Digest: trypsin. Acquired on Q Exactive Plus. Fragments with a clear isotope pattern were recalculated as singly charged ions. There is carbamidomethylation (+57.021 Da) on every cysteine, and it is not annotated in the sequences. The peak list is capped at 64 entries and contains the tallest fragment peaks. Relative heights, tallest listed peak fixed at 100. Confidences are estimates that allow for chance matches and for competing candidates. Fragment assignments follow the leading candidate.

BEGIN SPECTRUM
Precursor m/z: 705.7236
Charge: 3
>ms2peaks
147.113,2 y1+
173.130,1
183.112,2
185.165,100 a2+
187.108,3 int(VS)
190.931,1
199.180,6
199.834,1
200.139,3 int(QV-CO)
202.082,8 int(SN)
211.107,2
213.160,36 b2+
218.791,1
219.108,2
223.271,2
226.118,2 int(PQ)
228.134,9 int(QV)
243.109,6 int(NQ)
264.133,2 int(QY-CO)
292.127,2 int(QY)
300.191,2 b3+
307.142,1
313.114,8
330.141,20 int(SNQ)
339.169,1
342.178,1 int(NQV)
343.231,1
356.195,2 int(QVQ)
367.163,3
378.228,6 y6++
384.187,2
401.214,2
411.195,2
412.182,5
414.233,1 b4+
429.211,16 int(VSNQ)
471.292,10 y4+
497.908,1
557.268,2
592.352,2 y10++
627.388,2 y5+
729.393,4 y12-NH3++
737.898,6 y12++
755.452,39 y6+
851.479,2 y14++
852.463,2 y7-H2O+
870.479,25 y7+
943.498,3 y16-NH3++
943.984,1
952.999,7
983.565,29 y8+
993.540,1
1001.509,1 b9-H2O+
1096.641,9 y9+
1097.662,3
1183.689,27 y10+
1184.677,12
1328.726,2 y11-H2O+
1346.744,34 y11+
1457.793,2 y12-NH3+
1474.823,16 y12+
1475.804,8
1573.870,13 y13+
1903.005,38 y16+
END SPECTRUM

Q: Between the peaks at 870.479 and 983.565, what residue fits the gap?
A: The separation is 113.086, consistent with leucine or isoleucine (L/I) at residue mass 113.084.

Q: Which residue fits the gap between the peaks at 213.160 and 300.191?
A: Delta = 87.031; match: serine (S) (residue mass 87.032).

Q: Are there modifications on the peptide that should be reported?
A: Modifications to report: none.

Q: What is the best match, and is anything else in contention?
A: IVSNQVQYSIIDQRPQVK
Match confidence: 99%
Runners-up: none

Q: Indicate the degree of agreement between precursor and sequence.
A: A theoretical m/z of 705.7234 puts the error at +0.3 ppm.

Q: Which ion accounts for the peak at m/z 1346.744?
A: The peak at m/z 1346.744 comes from y11+, that is, the last 11 residues (YSIIDQRPQVK), charge 1+.

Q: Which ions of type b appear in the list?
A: b2, b3 and b4.